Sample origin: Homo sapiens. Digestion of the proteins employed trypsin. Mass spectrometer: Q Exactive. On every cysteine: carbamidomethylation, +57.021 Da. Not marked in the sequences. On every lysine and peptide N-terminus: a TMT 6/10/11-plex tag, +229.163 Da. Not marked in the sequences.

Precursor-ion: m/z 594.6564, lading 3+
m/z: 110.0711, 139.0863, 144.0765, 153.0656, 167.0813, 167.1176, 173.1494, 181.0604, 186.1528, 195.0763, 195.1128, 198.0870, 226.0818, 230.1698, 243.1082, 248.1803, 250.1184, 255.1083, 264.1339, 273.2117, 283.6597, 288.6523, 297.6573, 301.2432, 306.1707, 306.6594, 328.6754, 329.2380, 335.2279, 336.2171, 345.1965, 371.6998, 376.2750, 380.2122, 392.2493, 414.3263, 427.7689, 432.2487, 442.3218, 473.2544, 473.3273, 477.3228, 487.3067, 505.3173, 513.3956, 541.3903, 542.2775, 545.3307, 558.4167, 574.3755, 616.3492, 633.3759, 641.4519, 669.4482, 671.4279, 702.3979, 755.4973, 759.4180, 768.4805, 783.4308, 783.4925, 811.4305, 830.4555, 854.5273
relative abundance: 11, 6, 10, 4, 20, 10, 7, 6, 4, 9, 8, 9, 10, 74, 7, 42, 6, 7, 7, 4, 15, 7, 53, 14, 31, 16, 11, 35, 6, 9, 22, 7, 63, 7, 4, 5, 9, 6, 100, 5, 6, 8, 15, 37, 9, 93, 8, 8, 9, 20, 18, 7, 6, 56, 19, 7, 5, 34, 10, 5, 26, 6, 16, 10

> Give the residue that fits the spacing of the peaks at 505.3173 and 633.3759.
Between the peaks lies a gap of 128.0586, matching glutamine (Q), for which the residue mass is 128.0586.

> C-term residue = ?
K = lysine.

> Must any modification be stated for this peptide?
Yes, it carries phosphorylation on S9.

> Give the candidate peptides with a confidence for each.
VLVQNAAGS[Phospho]QEK, firm, 99%

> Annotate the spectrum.
376.28,y1+
505.32,y2+
633.38,y3+
329.24,b1+
442.32,b2+
541.39,b3+
669.45,b4+
783.49,b5+
854.53,b6+
487.31,y2-H2O+
616.35,y3-NH3+
702.40,y4-H3PO4+
759.42,y5-H3PO4+
380.21,y5-H3PO4++
830.46,y6-H3PO4+
301.24,a1+
414.33,a2+
513.40,a3+
641.45,a4+
755.50,a5+
243.11,QN internal
230.17,whole tag